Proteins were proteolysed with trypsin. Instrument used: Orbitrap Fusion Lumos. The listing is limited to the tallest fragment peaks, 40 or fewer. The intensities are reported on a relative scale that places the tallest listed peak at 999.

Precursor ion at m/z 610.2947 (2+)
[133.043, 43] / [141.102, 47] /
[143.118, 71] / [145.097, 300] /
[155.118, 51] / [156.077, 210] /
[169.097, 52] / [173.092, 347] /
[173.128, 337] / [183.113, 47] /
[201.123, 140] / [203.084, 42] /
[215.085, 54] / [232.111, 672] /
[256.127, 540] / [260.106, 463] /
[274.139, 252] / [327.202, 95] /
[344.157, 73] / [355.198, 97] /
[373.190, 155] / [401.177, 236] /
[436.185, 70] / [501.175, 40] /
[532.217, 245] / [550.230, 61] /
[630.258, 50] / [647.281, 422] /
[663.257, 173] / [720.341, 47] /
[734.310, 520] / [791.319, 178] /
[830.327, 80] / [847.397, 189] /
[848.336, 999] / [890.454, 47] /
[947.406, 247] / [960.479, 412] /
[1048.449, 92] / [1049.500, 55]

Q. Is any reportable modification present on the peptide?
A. Yes, the peptide bears carbamidomethylation on C1 and carbamidomethylation on C8.

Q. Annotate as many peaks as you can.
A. 133.043 a1 | 173.128 int(IS-CO) | 183.113 int(IS-H2O) | 201.123 int(IS) | 232.111 a2 | 260.106 b2 | 373.190 b3 | 436.185 y3 | 501.175 int(PNC[+57.0215]E) | 532.217 y4-H2O | 550.230 y4 | 630.258 y5-NH3 | 647.281 y5 | 734.310 y6 | 847.397 y7 | 960.479 y8

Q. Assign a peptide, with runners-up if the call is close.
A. C[+57.0215]VIISPNC[+57.0215]EK
Posterior probability: 99%

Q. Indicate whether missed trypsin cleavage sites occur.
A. No missed cleavages.

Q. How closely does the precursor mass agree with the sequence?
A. Using the theoretical m/z of 610.2941, one obtains an error of +1.0 ppm.